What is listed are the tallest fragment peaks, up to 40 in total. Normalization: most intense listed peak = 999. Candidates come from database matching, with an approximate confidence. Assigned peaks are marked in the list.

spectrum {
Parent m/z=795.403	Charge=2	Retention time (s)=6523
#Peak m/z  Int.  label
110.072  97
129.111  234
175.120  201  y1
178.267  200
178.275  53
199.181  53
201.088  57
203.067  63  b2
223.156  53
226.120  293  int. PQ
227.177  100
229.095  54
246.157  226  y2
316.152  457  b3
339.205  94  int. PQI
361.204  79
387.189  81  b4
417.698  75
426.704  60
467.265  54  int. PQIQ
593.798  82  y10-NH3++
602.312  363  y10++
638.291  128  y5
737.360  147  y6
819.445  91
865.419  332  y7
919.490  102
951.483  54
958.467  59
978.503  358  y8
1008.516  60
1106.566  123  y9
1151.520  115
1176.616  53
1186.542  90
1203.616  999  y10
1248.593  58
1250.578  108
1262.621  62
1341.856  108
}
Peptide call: SDLAPQIQVNYDAR
Assignment confidence: 99%
Also possible: none found
PTMs: none
Elemental formula: C68H108N20O24
Calculated monoisotopic mass: 1588.7845 Da
Bonds covered: 10 of 13
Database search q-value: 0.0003
Taxon: Rhizobium etli

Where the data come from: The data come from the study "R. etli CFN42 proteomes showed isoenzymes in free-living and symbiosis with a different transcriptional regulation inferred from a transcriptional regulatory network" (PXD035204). Sample from Rhizobium etli CFN 42. Conditions of this sample: strain: CFN42; material: bacteroids from root nodules; setting: symbiosis with Phaseolus vulgaris; time: 18 days post-inoculation. Enzyme used for proteolysis: trypsin. The instrument was LTQ, and the fragmentation method was HCD.